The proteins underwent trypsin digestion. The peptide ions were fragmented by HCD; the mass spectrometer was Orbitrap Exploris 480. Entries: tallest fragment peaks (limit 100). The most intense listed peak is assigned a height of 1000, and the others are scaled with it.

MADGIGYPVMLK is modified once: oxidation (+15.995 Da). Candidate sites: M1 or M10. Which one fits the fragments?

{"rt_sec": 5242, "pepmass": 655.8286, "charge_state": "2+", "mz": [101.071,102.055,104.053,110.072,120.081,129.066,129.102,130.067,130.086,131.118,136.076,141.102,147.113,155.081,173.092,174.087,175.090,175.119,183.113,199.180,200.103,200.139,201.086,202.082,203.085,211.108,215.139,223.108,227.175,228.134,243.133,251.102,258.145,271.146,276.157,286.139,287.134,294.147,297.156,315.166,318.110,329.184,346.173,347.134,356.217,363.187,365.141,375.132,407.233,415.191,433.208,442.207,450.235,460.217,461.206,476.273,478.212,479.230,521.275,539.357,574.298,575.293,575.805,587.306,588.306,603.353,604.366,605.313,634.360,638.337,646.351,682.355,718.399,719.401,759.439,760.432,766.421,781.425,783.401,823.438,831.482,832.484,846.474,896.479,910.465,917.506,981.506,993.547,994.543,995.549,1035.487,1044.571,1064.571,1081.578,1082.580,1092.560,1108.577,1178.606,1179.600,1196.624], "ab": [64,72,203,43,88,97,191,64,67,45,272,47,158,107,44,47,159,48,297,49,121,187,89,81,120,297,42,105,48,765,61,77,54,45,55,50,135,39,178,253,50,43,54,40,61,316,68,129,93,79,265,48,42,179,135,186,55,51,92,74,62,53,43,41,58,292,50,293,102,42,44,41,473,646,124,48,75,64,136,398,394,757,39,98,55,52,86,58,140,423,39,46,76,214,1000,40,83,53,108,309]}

Placement on M10 fits b4 at 375.132, y5 at 603.353 and y7 at 823.438; placement on M1 does not. It is on M10, making the peptide MADGIGYPVM[Oxidation]LK.

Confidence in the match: 99%
Marked peaks: y1 147.113 | y3 407.233 | y5 603.353 | y6 766.421 | y7 823.438 | y9 993.547 | y10 1108.577 | y11 1179.600 | b2 203.085 | b3 318.110 | b4 375.132 | y1-H2O 129.102 | y1-NH3 130.086 | y5-CH4SO 539.357 | y7-CH4SO 759.439 | y10-CH4SO 1044.571 | a2 175.090 | immonium M 104.053 | immonium Y 136.076
Another precursor seems to contribute: LNSYLIEISEK/2 at m/z 654.86, with b2 228.134 | y2 276.157 | b3 315.166 | y3 363.187 | y4 476.273 | y5 605.313 | y6 718.399 | y7 831.482 | y8 994.543 | y9 1081.578